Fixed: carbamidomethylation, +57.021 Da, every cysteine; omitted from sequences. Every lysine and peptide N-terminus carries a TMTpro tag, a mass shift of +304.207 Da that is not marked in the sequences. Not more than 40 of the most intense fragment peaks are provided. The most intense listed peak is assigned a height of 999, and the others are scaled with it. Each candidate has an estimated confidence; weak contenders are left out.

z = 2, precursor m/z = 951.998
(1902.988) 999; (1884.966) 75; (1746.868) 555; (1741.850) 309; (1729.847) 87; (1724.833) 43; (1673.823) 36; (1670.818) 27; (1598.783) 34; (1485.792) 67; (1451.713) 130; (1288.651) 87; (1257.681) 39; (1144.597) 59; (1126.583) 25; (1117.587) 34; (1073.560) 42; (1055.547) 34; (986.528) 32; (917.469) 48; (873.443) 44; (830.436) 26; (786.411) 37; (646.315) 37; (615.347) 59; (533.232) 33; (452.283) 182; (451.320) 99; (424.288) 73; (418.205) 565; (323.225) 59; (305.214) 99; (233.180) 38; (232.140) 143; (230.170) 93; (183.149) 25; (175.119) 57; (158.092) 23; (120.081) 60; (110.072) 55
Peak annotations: immonium F (120.081) | y1-NH3 (158.092) | y1 (175.119) | y2 (232.140) | intact tag (305.214) | y4 (418.205) | a1 (424.288) | b1 (452.283) | y5 (533.232) | b2 (615.347) | y6 (646.315) | b4 (786.411) | y8 (830.436) | b5 (873.443) | y9 (917.469) | b6 (986.528) | b7-H2O (1055.547) | b7 (1073.560) | y11 (1117.587) | b8-H2O (1126.583) | b8 (1144.597) | b9 (1257.681) | y13 (1288.651) | y14 (1451.713) | b11 (1485.792) | precursor (1902.988)
Putative peptide: FYGNSLSAILDGEGR
Conf.: 99%
Mods: only the fixed ones; Calculated monoisotopic mass: 1901.9808 Da; Share of listed intensity explained: 66%; Cleavages seen: 12 of 14; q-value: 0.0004; Protein: Oxysterol-binding protein (OSBPL8, A0A9F5J2T1); Organism: Python bivittatus; Measured neutral mass: 1901.981 Da; Residues whose order the peaks leave open: G3-N4, G12-E13

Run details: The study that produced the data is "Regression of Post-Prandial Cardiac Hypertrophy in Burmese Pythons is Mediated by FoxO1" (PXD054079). Source organism: Python bivittatus. The proteins underwent trypsin digestion. Spectrometer: Q Exactive HF-X. Charge deconvolution was applied to those fragments whose charge was readable.